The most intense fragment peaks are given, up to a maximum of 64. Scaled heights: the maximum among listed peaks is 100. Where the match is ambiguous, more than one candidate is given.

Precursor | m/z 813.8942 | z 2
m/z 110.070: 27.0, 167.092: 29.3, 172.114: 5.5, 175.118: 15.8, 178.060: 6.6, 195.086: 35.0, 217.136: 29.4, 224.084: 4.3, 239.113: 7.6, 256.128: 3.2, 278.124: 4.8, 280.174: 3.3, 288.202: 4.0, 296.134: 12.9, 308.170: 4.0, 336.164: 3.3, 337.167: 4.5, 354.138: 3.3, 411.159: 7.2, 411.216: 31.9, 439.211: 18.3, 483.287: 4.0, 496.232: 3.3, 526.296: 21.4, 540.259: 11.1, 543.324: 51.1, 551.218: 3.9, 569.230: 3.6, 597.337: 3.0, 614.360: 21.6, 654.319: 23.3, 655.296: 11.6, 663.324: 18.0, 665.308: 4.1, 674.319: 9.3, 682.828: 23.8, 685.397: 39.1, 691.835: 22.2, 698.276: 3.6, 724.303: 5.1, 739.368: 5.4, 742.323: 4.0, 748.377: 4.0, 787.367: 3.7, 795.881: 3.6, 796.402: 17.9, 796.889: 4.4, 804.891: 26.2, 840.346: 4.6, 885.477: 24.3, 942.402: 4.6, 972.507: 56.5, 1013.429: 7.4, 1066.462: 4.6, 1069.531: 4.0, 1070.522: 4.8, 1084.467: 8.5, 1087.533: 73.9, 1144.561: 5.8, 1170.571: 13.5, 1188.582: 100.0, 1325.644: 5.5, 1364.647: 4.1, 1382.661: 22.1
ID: MIGHTDSAEAAPGTIR [almost certain, 99%]
PTMs: none
Chemical formula: C67H111N21O24S
Mass error: -5.7 ppm
Bond coverage: 12 of 15
Taxon: Homo sapiens
Ion assignments:
110.07 imm. H
167.09 internal GH-CO
175.12 y1
195.09 internal GH
217.14 a2
239.11 internal HT
256.13 internal PGT
278.12 internal GHT-H2O
288.20 y2
296.13 internal GHT
308.17 internal IGH
354.14 internal HTD
411.16 internal GHTD
411.22 a4
439.21 b4
526.30 y5-NH3
540.26 b5
543.32 y5
597.34 y6-NH3
614.36 y6
654.32 y13-H2O++
663.32 y13++
682.83 y14-H2O++
685.40 y7
691.84 y14++
724.30 b7-H2O
739.37 y15-H2O++
742.32 b7
748.38 y15++
804.89 p-H2O++
885.48 y9
942.40 b9
972.51 y10
1013.43 b10
1066.46 b11-H2O
1069.53 y11-H2O
1084.47 b11
1087.53 y11
1170.57 y12-H2O
1188.58 y12
1325.64 y13
1364.65 y14-H2O
1382.66 y14

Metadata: Origin (species): Homo sapiens. Conditions of this sample: strain: HEK293T; material: cells; treatment: bait: NME4. Protease used: trypsin. Fragment spectra were generated by HCD and measured on Q Exactive HF.